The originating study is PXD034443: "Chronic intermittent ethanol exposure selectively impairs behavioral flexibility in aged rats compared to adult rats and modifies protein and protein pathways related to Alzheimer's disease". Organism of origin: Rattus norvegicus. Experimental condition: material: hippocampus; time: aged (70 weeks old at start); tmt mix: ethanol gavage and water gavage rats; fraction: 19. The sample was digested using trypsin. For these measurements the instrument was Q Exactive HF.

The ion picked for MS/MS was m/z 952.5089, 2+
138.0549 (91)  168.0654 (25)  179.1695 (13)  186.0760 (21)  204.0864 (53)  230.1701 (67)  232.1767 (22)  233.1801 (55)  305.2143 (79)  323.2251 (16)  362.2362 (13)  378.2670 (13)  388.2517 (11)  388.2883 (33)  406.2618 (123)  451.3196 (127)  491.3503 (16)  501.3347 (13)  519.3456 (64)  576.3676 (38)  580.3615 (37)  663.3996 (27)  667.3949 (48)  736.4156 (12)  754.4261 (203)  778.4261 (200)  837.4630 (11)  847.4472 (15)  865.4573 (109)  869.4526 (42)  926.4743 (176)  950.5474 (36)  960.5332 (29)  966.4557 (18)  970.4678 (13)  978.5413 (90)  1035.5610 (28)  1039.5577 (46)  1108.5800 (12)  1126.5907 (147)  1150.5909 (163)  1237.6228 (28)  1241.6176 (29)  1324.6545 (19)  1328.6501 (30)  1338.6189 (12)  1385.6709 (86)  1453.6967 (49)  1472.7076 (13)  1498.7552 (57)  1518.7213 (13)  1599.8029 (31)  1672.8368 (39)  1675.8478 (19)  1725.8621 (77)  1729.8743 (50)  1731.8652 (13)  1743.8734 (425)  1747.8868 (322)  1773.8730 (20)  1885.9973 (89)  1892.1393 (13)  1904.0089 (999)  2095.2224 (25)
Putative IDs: {"[+304.2071]-TLGSDSIGDSSEK[+304.2071]": "very strong, 99%"}
PTMs: a TMTpro tag on the N-terminus and a TMTpro tag on K13; Formula: C67[13C]14H136N16[15N]4O31; Intensity explained: 66%; Cleavages seen: 12 of 12; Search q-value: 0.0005; Measured neutral mass: 1903.003 Da; Residues the ladder does not order: none
Peak annotations:
- y1 +K[+304.2071], 451.3196
- y2 +E, 580.3615
- y3 +S, 667.3949
- y4 +S, 754.4261
- y5 +D, 869.4526
- y6 +G, 926.4743
- y7 +I, 1039.5577
- y8 +S, 1126.5907
- y9 +D, 1241.6176
- y10 +S, 1328.6501
- y11 +G, 1385.6709
- y12 +L, 1498.7552
- b1 +[+304.2071]-T, 406.2618
- b2 +L, 519.3456
- b3 +G, 576.3676
- b4 +S, 663.3996
- b5 +D, 778.4261
- b6 +S, 865.4573
- b7 +I, 978.5413
- b8 +G, 1035.5610
- b9 +D, 1150.5909
- b10 +S, 1237.6228
- b11 +S, 1324.6545
- b12 +E, 1453.6967
- y4-H2O, 736.4156
- y8-H2O, 1108.5800
- b2-H2O, 501.3347
- b6-H2O, 847.4472
- b7-H2O, 960.5332
- a1, 378.2670
- a2, 491.3503
- a6, 837.4630
- a7, 950.5474
- precursor, 1904.0089
- cleaved tag, 305.2143